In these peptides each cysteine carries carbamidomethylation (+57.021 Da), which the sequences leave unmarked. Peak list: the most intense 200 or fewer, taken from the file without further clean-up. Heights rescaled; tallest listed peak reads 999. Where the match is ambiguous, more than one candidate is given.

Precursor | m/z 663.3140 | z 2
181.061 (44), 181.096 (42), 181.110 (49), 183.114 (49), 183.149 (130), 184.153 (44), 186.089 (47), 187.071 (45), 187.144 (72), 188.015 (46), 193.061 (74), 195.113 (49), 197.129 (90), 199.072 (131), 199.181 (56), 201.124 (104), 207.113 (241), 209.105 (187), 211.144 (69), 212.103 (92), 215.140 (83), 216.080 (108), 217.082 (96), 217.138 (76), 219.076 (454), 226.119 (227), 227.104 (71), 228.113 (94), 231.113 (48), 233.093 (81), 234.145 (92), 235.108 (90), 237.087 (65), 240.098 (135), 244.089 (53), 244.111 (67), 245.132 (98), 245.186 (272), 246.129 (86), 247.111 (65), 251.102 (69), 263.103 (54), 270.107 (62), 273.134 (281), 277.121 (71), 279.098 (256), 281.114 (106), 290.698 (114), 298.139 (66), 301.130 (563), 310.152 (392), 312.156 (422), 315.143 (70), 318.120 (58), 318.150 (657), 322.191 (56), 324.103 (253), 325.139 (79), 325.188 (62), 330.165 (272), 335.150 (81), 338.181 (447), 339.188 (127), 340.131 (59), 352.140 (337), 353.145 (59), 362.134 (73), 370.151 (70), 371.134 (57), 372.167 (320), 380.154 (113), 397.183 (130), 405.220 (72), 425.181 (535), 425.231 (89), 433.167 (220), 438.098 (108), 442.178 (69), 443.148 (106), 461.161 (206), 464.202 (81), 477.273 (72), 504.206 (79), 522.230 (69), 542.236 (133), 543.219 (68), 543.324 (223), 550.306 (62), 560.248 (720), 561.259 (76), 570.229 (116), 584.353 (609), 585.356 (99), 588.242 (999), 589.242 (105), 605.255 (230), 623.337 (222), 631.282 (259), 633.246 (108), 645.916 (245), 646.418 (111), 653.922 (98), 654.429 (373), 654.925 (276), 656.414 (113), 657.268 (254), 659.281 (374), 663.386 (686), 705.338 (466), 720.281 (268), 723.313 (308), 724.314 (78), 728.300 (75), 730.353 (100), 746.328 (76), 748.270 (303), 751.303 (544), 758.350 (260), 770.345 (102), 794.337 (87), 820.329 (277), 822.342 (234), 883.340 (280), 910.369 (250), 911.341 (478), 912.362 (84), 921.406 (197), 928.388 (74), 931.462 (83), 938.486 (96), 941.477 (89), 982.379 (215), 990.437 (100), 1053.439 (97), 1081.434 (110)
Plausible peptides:
* VAYDTAHYCLL (outside chance)
Fragment ions:
245.186: y2
405.220: y3
705.338: y5
730.353: a7
758.350: b7
921.406: b8
1053.439: a9
1081.434: b9

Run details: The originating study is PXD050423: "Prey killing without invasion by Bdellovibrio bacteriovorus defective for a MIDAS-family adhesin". Proteomics of empty E. coli prey bdelloplasts left after predation by a Bdellovibrio bacteriovorus mutant lacking the MIDAS adhesin gene bd0875. The aim was to show that predator proteins secreted during failed invasion remain in the dead prey. A single enriched sample was analysed. Sample conditions: organism: Escherichia coli prey with Bdellovibrio bacteriovorus predator; strain: B. bacteriovorus HD100 Δbd0875 on E. coli S17-1; material: empty bdelloplasts enriched by Percoll gradient; genotype: predator deletion of bd0875 (MIDAS adhesin). Cleavage enzyme: trypsin. Peptides were fragmented with HCD and the spectra were recorded on Q Exactive.